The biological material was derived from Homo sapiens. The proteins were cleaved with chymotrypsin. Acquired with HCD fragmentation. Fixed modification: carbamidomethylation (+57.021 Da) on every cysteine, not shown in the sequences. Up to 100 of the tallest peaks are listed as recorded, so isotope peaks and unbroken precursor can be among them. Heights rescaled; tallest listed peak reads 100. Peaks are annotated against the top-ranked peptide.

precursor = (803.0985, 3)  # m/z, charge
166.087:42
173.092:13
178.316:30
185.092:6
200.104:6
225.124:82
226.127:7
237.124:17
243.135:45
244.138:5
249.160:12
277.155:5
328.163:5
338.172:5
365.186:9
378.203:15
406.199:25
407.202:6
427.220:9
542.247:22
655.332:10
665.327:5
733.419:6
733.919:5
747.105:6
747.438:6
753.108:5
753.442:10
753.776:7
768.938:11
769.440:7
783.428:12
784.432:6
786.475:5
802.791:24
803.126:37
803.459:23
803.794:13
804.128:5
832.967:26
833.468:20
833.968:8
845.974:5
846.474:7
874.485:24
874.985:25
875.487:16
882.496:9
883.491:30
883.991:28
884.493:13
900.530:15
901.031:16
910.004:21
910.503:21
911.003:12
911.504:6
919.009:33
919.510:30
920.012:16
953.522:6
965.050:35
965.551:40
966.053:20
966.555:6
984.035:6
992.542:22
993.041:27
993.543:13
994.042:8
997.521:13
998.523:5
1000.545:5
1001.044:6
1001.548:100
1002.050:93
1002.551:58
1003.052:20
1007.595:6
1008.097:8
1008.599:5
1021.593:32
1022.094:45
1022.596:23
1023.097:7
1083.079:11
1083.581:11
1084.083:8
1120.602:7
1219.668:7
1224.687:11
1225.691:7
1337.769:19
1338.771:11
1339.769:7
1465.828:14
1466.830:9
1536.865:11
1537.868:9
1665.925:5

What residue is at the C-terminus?
Phenylalanine, symbol F.

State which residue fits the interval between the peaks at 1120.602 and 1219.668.
The match is valine (V): gap 99.066, residue mass 99.068.

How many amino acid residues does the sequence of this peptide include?
Residues: 21.

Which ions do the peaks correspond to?
y1 (166.087) | b2-H2O (225.124) | b2-H2O iso1 (226.127) | y2 (237.124) | b2 (243.135) | b2 iso1 (244.138) | internal QAQ (328.163) | y3 (338.172) | a3 (378.203) | b3 (406.199) | b3 iso1 (407.202) | internal PSLE (427.220) | internal PSLED (542.247) | internal PSLEDL (655.332) | y6 (665.327) | y18-H2O++ (992.542) | y18-H2O++ iso1 (993.041) | y18-H2O++ iso2 (993.543) | y18-H2O++ iso3 (994.042) | y18++ (1001.548) | y18++ iso1 (1002.050) | y18++ iso2 (1002.551) | y18++ iso3 (1003.052) | y19++ (1083.079) | y19++ iso1 (1083.581) | y19++ iso2 (1084.083) | y10 (1120.602) | y11 (1219.668)

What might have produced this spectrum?
1. [Acetyl]-SLYPSLEDLKVDKVIQAQTAF, probability 0.99

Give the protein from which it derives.
Syntenin-1 (SDCBP, O00560), residues 2 to 22.

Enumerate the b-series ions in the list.
b2 and b3.

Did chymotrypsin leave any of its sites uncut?
3 altogether: after L2, L6 and L9.